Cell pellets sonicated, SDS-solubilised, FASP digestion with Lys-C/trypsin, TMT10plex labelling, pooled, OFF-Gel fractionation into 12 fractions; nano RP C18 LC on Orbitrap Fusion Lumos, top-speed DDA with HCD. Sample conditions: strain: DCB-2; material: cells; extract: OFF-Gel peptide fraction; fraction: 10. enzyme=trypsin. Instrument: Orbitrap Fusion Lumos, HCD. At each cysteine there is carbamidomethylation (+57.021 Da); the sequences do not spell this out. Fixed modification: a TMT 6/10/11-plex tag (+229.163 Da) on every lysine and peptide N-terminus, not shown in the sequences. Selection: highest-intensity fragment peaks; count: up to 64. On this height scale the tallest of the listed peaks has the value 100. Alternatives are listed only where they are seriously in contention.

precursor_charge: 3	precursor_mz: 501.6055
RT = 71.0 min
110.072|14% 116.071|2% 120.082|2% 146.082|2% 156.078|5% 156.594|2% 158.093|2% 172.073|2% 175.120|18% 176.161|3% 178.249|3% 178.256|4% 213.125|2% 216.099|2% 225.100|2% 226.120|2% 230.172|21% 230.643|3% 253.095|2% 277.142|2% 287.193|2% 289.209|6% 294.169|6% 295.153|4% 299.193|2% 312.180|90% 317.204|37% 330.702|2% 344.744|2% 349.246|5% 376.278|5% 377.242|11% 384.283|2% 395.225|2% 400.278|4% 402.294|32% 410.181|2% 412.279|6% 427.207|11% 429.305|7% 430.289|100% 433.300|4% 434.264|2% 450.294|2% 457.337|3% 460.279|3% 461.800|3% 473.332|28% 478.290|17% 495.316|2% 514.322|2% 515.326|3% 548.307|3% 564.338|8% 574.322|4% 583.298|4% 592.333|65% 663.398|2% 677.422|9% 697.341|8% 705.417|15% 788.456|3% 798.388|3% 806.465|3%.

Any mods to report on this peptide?
Yes, it bears deamidation on N9.

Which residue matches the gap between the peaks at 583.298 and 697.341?
The peaks are 114.043 apart, matching asparagine (N) with residue mass 114.043.

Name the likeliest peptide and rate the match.
FTNLTNGVN[Deamidated]HR
Estimated confidence: high, 99%
Next best: none in contention

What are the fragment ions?
175.120 (y1), 312.180 (y2), 156.594 (y2 2+), 427.207 (y3), 583.298 (y5), 697.341 (y6), 798.388 (y7), 377.242 (b1), 478.290 (b2), 592.333 (b3), 705.417 (b4), 806.465 (b5), 158.093 (y1-NH3), 294.169 (y2-H2O), 295.153 (y2-NH3), 410.181 (y3-NH3), 460.279 (b2-H2O), 574.322 (b3-H2O), 788.456 (b5-H2O), 349.246 (a1), 450.294 (a2), 564.338 (a3), 677.422 (a4), 172.073 (internal NG), 216.099 (internal TN), 225.100 (internal N[Deamidated]H-CO), 253.095 (internal N[Deamidated]H), 110.072 (imm H), 120.082 (imm F), 230.172 (cleaved tag)

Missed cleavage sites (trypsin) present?
Zero.

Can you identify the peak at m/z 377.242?
The peak at m/z 377.242 is the ion b1, which here means the first residue (F), charge 1+.

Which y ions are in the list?
y1, y2, y3, y5, y6 and y7.

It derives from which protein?
Alpha-1,4 glucan phosphorylase (Dhaf_3199, B8G1G6), residues 456 to 466.